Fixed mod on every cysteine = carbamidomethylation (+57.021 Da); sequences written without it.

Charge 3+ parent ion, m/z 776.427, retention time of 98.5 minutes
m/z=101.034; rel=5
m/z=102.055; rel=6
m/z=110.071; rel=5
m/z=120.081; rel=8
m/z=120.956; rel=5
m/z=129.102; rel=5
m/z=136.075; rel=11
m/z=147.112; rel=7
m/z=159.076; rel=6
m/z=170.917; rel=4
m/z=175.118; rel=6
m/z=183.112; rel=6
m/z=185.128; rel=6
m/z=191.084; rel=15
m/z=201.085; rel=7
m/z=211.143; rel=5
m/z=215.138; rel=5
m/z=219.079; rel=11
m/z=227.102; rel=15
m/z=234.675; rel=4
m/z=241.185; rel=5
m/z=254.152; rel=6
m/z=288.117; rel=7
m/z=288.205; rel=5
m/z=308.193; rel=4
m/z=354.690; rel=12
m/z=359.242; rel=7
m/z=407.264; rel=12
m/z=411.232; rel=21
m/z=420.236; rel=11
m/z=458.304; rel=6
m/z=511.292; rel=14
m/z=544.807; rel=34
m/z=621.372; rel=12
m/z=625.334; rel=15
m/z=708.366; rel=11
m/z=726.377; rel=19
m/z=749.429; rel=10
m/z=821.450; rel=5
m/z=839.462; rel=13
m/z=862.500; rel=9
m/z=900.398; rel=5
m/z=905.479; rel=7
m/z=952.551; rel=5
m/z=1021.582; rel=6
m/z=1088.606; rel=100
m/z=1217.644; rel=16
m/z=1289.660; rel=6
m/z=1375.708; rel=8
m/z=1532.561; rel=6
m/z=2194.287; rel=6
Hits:
- M[Oxidation]APPLVTLLSAEPEIQYVALR (99%)
Mods: oxidation on M1; Calculated monoisotopic mass: 2326.2607 Da; Explained intensity: 73%; Backbone bonds with an ion: 14 of 20; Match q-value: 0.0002; Organism: Marchantia polymorpha; Precursor neutral mass: 2326.259 Da
Interpreted peaks: 102.055 imm. E; 136.075 imm. Y; 159.076 int SA; 175.118 y1; 185.128 int AL; 191.084 a2; 201.085 int AE; 211.143 int PL; 215.138 int TL; 219.079 b2; 227.102 int EP; 288.117 int SAE; 288.205 y2; 308.193 int PPL; 359.242 y3; 407.264 int PPLV; 458.304 y4; 544.807 y9 2+; 621.372 y5; 625.334 b6; 708.366 b7-H2O; 726.377 b7; 749.429 y6; 821.450 b8-H2O; 839.462 b8; 862.500 y7; 952.551 b9; 1021.582 b10-H2O; 1088.606 y9; 1217.644 y10; 1375.708 y12

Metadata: Sampled organism(s): Marchantia polymorpha. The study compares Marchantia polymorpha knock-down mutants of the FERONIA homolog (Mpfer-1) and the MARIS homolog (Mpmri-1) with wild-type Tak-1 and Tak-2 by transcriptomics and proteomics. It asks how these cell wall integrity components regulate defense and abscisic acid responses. The sample: run type: fraction series; material: thallus with rhizoids; pooled conditions: Tak-1, Tak-2, Mpfer-1, Mpmri-1; extract: strong cation exchange fractionation; fraction: SCX fraction 6. The digestion used trypsin. The peptide ions were fragmented by HCD; the mass spectrometer was Q Exactive Plus.